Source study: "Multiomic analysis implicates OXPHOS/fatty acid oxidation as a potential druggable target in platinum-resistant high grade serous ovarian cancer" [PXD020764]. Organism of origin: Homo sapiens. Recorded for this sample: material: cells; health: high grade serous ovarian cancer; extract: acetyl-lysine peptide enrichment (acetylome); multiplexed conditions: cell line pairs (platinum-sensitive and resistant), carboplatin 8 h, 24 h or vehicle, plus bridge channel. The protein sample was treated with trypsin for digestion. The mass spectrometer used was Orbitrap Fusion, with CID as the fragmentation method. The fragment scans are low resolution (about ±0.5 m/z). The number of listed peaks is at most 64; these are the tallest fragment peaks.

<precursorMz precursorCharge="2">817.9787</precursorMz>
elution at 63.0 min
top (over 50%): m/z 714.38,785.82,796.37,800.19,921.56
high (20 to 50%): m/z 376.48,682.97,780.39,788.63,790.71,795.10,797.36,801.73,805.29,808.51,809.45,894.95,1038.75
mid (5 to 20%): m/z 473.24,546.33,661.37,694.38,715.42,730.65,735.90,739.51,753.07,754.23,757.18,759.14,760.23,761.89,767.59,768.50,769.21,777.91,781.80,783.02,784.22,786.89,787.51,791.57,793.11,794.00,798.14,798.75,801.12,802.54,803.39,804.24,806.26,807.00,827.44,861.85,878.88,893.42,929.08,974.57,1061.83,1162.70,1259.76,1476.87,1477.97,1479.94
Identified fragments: 376.48 y1 +K(tmt) | 714.38 y4 +PAK(ac) | 827.44 y5 +L | 974.57 y6 +F | 1061.83 y7 +S | 1162.70 y8 +T | 473.24 b2 +(tmt)-NE | 661.37 b4 +TS | 808.51 b5 +F | 921.56 b6 +L | 1259.76 b9 +PAK(ac) | 546.33 y2 or a3 | 715.42 y4 isotope | 809.45 b5 isotope
ID: (tmt)-NETSFLPAK(ac)K(tmt), 99%
Modified residues: a TMT 6/10/11-plex tag on the N-terminus, acetylation on K9 and a TMT 6/10/11-plex tag on K10
Chemical formula: C69[13C]8H125N15[15N]2O21
Error: -1.0 ppm
Cleavages seen: 6 of 9
Source protein: ATP-dependent DNA helicase DDX31 (DDX31, Q9H8H2)
Location: 152-161
Order taken from the database: N1-E2, P7-K9